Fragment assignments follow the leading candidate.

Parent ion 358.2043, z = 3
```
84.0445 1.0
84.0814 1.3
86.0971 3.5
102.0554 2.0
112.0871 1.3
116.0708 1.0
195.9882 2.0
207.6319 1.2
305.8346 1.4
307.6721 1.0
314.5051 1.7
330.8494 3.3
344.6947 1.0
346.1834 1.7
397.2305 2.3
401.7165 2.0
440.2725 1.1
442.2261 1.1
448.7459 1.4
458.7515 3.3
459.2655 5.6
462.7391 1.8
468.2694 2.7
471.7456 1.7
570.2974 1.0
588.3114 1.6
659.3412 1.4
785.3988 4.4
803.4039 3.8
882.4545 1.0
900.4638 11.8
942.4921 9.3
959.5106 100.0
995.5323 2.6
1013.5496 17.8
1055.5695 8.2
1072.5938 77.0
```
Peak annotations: 1072.59 parent; 459.27 y4; 785.40 b7; 86.10 immonium L/I; 458.75 y8(2+); 468.27 b4-NH3; 397.23 b3-NH3; 102.06 immonium E; 462.74 b8-NH3(2+); 588.31 y5; 659.34 y6; 112.09 immonium R-NH3; 207.63 b3(2+); 307.67 b5(2+); 570.30 y5-H2O; 84.04 immonium E-H2O
Hits:
1) RTRAEGNRL | fairly high, 90%
Mods: none
Formula: C42H77N19O14
Monoisotopic mass: 1071.5897 Da
Error: +1.2 ppm
Matched intensity: 39%
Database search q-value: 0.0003
Source protein: Kinesin-like protein KIF23 (KIF23, Q02241)
Position in protein: 346-354
Taxon: Homo sapiens
Order not shown by the fragments: T2-R3, G6-N7, R8-L9

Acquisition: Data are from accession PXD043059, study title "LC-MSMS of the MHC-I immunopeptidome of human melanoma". Biological source: Homo sapiens. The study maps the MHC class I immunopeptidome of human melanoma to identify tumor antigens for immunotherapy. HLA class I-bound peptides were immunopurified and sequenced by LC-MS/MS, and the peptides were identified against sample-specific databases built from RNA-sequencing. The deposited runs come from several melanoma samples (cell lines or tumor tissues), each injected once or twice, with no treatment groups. Recorded for this sample: extract: MHC class I immunoprecipitated peptides. No protease digestion was performed before the peptides were measured. Instrument of acquisition: orbitrap.